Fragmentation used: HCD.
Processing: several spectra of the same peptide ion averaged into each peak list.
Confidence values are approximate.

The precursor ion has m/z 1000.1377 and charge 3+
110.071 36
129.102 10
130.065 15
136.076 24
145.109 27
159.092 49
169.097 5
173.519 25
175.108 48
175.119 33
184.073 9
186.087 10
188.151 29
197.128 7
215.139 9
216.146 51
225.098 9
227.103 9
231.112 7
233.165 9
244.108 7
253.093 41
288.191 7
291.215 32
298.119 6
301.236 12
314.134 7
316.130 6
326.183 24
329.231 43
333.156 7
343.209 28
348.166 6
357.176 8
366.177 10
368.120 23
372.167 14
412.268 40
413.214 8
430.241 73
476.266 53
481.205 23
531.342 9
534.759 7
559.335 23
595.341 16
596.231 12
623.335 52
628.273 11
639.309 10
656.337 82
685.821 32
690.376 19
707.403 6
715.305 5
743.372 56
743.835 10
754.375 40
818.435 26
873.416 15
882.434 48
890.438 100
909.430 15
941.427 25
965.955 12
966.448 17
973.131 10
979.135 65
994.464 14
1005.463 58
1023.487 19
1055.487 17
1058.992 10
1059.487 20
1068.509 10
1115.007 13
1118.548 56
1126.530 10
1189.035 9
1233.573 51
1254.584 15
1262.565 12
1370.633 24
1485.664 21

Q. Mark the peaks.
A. [(175.119, "y1 +R"), (343.209, "y3 +PA"), (430.241, "y4 +S"), (656.337, "y6 +PE"), (743.372, "y7 +S"), (890.438, "y8 +F"), (1005.463, "y9 +D"), (1118.548, "y10 +L"), (1233.573, "y11 +D"), (1370.633, "y12 +H"), (685.821, "y12 2+"), (1485.664, "y13 +D"), (873.416, "y15 2+ +FI"), (965.955, "y17 2+ +GQ"), (1058.992, "y18 2+ +W"), (216.146, "b1 +[iTRAQ4plex]-A"), (329.231, "b2 +L"), (476.266, "b3 +M[Oxidation]"), (623.335, "b4 +F"), (754.375, "b5 +M"), (882.434, "b6 +Q"), (1068.509, "b7 +W"), (326.183, "y3-NH3"), (413.214, "y4-NH3"), (639.309, "y6-NH3"), (412.268, "b3-CH4SO"), (559.335, "b4-CH4SO"), (690.376, "b5-CH4SO"), (818.435, "b6-CH4SO"), (188.151, "a1"), (301.236, "a2"), (595.341, "a4"), (994.464, "precursor-NH3 3+"), (169.097, "int(PA)"), (186.087, "int(GQ)"), (225.098, "int(DH-CO)"), (227.103, "int(PE)"), (244.108, "int(WG)"), (253.093, "int(DH)"), (314.134, "int(SPE)"), (333.156, "int(GQF)"), (366.177, "int(IDH)"), (368.120, "int(DHD)"), (372.167, "int(QWG)"), (481.205, "int(IDHD)"), (110.071, "imm H"), (159.092, "imm W"), (145.109, "whole tag"), (966.448, "y17 2+ M+1"), (1059.487, "y18 2+ M+1")]

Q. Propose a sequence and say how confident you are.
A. {"[iTRAQ4plex]-ALM[Oxidation]FMQWGQFIDHDLDFSPESPAR": 0.99}

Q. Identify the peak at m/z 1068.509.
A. The ion b7 accounts for m/z 1068.509: the first 7 residues (ALMFMQW), charge 1+.

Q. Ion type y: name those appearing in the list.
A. y1, y3, y4, y6, y7, y8, y9, y10, y11, y12, y13, y15, y17 and y18.